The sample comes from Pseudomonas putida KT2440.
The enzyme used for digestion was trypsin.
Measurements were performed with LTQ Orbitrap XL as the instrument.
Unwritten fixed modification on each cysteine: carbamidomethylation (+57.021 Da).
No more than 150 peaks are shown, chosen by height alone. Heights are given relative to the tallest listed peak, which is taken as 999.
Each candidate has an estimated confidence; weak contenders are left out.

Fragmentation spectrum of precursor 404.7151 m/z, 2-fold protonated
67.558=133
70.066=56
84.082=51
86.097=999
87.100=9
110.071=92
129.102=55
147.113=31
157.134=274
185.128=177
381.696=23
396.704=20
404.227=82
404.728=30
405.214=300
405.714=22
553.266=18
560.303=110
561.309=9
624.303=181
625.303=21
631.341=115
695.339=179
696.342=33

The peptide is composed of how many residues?
8 amino acid residues.

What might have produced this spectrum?
IAASM(ox)ATK [very strong]

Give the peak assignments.
84.082 [imm. K-NH3] | 86.097 [imm. L/I] | 87.100 [imm. L/I isotope] | 129.102 [y1-H2O] | 147.113 [y1] | 157.134 [a2] | 185.128 [b2] | 553.266 [y5] | 560.303 [y6-CH4SO] | 561.309 [y6-CH4SO isotope] | 624.303 [y6] | 625.303 [y6 isotope] | 631.341 [y7-CH4SO] | 695.339 [y7] | 696.342 [y7 isotope]

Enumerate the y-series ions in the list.
y1, y5, y6 and y7.